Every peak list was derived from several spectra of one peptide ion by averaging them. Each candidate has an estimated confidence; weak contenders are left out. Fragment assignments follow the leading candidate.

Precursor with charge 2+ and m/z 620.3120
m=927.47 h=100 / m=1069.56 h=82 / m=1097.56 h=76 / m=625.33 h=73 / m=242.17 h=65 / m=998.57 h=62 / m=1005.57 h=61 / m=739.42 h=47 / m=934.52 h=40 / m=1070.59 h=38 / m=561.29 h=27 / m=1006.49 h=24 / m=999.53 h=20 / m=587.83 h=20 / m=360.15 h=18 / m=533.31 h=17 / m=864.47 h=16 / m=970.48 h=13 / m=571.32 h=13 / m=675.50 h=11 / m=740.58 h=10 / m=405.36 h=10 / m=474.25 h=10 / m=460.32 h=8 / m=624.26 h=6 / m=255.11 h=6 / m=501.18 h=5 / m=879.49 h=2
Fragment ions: b3 242.17 | b6 501.18 | y5 625.33 | y6 739.42 | y6 13C 740.58 | y8 927.47 | y9 998.57 | y9 13C 999.53 | y10 1069.56 | y10 13C 1070.59
Suggested sequence: AVAAGMNPM[Oxidation]DL[Label:13C(6)]K - good
Theoretical neutral mass: 1238.6095 Da | Matched intensity: 57% | Protein: Chaperonin GroEL (groEL, P0A6F5) | Position in protein: 106-117 | Protein's organism: Escherichia coli | Residues the ladder does not order: A1-V2, G5-M6, P8-K12

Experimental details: Sample from Escherichia coli. The peptide ions were fragmented by HCD. MS2 resolution: low (0.5 m/z tolerance).